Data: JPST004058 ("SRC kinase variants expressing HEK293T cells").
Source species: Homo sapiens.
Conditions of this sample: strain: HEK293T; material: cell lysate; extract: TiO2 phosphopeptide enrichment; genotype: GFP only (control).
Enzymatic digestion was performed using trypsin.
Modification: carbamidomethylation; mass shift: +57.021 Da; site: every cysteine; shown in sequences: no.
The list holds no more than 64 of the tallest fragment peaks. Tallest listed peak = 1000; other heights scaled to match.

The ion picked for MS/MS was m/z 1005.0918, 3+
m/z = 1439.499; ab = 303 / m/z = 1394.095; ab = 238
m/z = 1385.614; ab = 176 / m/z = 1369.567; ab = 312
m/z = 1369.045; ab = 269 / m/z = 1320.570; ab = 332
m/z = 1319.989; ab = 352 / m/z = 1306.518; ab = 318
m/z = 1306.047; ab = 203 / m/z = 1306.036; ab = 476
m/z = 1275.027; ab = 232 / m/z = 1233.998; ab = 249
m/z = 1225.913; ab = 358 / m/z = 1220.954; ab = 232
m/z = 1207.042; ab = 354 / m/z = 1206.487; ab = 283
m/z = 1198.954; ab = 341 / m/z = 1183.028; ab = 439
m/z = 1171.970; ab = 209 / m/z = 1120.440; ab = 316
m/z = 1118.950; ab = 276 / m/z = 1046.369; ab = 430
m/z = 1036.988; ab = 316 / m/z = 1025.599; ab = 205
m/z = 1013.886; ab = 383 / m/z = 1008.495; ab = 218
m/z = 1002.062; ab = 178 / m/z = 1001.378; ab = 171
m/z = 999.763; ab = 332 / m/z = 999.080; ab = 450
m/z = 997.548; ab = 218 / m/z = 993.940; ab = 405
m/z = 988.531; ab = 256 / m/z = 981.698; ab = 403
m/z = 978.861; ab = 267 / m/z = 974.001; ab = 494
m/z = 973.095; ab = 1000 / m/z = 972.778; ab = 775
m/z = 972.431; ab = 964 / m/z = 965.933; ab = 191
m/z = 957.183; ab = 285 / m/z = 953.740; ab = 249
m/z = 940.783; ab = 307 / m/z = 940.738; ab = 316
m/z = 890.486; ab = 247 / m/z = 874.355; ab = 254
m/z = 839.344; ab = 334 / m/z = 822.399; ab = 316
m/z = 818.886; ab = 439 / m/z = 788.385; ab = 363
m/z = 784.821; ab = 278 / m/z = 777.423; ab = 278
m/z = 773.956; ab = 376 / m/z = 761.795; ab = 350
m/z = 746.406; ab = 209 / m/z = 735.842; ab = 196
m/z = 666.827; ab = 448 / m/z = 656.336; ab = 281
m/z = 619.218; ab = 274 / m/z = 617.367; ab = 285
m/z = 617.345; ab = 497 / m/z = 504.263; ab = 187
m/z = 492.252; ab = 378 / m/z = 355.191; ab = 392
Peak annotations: 972.431 precursor-H3PO4+++ | 617.345 y5 | 999.080 precursor-H2O+++ | 666.827 b13++ | 1198.954 b21++ | 1320.570 b24-H3PO4++ | 822.399 b16-H3PO4++ | 1369.567 b24++ | 1439.499 y11 | 1206.487 b22-H3PO4++ | 777.423 b7 | 1369.045 y24++ | 746.406 y6 | 504.263 y4
Peptide matches:
- YLVDGTKPNAGSEEIS[Phospho]S[Phospho]EDDELVEEK (leaning)
- YLVDGTKPNAGS[Phospho]EEISS[Phospho]EDDELVEEK (doubtful)
The fragments leave the site open.
Protein: Protein AATF (AATF, Q9NY61) | Residues: 305-330